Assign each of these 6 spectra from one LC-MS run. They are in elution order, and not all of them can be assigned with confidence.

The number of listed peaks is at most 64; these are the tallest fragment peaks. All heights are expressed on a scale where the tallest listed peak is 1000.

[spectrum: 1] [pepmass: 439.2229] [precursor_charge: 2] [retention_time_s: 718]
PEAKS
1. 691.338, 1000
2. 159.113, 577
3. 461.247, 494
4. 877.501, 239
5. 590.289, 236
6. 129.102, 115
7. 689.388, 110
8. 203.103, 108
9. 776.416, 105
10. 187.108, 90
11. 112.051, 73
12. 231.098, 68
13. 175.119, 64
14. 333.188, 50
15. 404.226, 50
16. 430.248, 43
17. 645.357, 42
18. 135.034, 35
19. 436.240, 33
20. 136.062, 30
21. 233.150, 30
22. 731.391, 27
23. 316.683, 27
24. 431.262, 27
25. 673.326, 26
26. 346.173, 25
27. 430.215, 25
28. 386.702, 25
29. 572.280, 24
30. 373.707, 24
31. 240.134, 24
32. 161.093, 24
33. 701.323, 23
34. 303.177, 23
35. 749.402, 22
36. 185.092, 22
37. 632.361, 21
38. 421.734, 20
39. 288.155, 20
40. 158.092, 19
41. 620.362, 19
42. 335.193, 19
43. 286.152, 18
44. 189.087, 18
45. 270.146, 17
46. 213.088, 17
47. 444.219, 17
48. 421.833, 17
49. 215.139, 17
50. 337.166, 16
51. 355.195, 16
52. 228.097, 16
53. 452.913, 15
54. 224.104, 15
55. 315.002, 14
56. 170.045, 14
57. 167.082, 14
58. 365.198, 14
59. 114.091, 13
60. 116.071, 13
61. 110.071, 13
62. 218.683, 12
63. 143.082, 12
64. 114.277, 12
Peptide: SVTEGASAR
Confidence: 98%
Modified residues: none; Calculated mass: 876.4301 Da; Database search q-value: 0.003; Residues the ladder does not order: S1-V2, S7-A8
Annotation: y1-NH3 = 158.09, a2 = 159.11, y1 = 175.12, b2 = 187.11, TE-CO internal = 203.10, TE-H2O internal = 213.09, TE internal = 231.10, b3-H2O = 270.15, b3 = 288.16, y3 = 333.19, y7-H2O^2 = 337.17, y7^2 = 346.17, y8-H2O^2 = 386.70, y4 = 404.23, parent-H2O^2 = 430.22, y5-NH3 = 444.22, y5 = 461.25, y6-H2O = 572.28, y6 = 590.29, y7-H2O = 673.33, y7 = 691.34

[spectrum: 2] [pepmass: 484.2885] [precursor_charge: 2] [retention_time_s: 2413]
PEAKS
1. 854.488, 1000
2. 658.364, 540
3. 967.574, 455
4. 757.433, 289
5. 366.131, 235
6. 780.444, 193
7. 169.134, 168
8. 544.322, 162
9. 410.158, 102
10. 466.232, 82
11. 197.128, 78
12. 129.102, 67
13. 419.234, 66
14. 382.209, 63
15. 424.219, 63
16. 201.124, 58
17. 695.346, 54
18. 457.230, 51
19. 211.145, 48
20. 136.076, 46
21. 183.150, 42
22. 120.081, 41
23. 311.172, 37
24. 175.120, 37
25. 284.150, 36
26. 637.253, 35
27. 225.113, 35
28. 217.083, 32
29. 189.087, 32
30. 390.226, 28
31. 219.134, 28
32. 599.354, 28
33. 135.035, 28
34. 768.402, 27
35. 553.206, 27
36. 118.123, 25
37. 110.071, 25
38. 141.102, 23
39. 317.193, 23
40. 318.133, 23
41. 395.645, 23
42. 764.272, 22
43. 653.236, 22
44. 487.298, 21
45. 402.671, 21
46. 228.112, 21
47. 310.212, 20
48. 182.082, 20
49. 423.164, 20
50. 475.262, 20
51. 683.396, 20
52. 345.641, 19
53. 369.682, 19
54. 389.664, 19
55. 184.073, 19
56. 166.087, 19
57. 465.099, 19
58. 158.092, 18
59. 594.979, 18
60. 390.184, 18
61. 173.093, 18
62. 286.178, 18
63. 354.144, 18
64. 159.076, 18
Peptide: IPVNGGLAAR
Confidence: 98%
Modified residues: none; Calculated mass: 966.5611 Da; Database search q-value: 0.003; Residues the ladder does not order: G6-L7
Annotation: y1-NH3 = 158.09, PV-CO internal = 169.13, y1 = 175.12, a2 = 183.15, PV internal = 197.13, b2 = 211.15, b3 = 310.21, PVN internal = 311.17, y3 = 317.19, y9-NH3^2 = 419.23, y5 = 487.30, y6 = 544.32, y7 = 658.36, y8 = 757.43, y9 = 854.49, parent = 967.57

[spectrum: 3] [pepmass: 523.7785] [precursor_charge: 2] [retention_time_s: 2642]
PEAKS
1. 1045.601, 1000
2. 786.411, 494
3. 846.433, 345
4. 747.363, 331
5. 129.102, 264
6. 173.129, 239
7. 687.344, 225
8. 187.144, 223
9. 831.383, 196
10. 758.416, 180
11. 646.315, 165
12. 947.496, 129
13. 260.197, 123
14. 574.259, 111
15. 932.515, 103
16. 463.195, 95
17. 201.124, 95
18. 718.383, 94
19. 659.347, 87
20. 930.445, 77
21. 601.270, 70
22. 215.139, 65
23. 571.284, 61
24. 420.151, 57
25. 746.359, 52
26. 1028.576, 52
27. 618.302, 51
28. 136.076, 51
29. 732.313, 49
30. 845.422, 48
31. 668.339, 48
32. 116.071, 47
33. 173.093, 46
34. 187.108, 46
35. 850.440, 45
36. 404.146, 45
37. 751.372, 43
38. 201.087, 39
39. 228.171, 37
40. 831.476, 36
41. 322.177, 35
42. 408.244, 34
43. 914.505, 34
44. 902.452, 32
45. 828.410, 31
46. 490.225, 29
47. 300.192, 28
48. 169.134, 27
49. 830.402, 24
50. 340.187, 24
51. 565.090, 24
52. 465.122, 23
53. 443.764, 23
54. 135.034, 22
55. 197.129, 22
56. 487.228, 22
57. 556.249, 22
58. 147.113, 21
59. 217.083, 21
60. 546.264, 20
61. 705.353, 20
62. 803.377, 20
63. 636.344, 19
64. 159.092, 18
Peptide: SIVTGVEEGR
Confidence: 80%
Other possibilities: other, probability 20%
Annotation: a2 = 173.13, b2 = 201.12, b3 = 300.19, y4 = 490.23, y5-H2O = 571.28, y6 = 646.32, y7 = 747.36, y8 = 846.43

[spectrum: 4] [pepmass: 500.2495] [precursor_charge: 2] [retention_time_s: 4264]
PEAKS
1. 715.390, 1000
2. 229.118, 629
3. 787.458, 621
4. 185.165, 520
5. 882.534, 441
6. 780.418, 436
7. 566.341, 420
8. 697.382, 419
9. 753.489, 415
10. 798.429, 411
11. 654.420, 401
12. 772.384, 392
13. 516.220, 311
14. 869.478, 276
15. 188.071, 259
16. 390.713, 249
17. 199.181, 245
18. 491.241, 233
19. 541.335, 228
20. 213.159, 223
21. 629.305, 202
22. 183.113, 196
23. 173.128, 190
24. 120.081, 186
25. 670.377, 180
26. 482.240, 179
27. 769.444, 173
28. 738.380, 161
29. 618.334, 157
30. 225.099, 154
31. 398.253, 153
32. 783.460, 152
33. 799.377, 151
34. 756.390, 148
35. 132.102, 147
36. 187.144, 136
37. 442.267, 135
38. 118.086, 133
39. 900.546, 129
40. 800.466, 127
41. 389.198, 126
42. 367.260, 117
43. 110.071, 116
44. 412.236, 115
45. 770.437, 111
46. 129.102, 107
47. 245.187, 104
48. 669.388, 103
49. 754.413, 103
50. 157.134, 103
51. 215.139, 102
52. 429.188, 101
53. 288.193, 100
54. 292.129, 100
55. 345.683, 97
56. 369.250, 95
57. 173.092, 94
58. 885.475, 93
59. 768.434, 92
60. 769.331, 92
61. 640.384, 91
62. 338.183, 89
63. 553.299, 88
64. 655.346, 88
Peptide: QELLSHSW
Confidence: 75%
Other possibilities: other, probability 25%
Annotation: immonium H = 110.07, y2 = 292.13, b6-H2O^2 = 345.68, b7-H2O^2 = 389.20, y3 = 429.19, parent-H2O^2 = 491.24, y4 = 516.22, b5-H2O = 553.30, y5 = 629.31

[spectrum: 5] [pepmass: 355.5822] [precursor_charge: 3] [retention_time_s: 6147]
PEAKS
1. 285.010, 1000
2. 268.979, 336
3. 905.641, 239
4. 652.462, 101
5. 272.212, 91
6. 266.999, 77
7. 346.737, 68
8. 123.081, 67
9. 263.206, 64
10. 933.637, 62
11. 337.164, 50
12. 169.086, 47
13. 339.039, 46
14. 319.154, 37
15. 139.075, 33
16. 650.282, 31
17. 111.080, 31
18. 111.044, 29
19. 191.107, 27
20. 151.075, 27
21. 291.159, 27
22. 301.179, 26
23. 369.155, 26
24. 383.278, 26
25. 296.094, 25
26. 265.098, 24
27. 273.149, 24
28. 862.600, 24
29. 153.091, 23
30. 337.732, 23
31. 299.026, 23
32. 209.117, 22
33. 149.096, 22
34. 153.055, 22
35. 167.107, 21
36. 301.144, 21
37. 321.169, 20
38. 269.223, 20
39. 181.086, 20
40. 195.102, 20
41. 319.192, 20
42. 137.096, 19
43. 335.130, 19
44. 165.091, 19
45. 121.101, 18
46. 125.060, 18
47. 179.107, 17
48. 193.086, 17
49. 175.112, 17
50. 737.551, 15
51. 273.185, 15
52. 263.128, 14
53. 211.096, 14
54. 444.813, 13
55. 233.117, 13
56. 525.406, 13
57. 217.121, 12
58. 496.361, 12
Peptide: RLLLRLPAL
Confidence: 55%
Other possibilities: LRLIRIPLA, probability 15%; other, probability 30%
Annotation for the first candidate: b3 = 383.28, b4 = 496.36, b5 = 652.46, b7 = 862.60, a8 = 905.64, b8 = 933.64

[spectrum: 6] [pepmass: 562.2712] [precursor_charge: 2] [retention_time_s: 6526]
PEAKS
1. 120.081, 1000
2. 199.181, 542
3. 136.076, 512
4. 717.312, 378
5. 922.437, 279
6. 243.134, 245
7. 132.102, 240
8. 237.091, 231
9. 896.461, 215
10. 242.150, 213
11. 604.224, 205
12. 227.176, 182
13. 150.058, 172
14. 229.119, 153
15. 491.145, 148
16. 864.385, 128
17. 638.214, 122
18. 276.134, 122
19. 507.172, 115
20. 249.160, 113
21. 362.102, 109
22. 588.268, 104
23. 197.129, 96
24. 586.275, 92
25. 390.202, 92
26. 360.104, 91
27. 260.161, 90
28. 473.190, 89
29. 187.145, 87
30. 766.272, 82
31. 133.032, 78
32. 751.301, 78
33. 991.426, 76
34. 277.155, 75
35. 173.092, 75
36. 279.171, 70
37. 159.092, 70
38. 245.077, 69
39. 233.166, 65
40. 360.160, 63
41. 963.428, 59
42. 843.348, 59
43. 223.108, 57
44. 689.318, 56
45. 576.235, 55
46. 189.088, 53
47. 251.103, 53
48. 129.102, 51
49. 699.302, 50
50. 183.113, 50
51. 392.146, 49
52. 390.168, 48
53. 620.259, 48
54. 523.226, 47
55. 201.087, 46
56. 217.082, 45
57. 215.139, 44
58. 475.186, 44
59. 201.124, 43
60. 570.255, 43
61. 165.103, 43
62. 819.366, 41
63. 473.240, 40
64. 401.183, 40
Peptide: IIMDDEFQL
Confidence: 98%
Modified residues: none; Calculated mass: 1122.5267 Da; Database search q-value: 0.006; Residues the ladder does not order: M3-D4
Annotation: immonium F = 120.08, y1 = 132.10, a2 = 199.18, b2 = 227.18, y2-H2O = 242.15, y2-NH3 = 243.13, y2 = 260.16, DDE internal = 360.10, IMD internal = 360.16, MDD internal = 362.10, y3-NH3 = 390.20, DEF internal = 392.15, b4 = 473.24, IMDD internal = 475.19, MDDE internal = 491.15, DDEF internal = 507.17, b5-H2O = 570.26, b5 = 588.27, a6 = 689.32, b6-H2O = 699.30, b6 = 717.31, b7 = 864.39

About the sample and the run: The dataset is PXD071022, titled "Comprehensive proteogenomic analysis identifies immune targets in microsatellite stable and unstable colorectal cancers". The sample was obtained from Homo sapiens. The peptides were not produced by a protease digestion step. MS used: Orbitrap Ascend.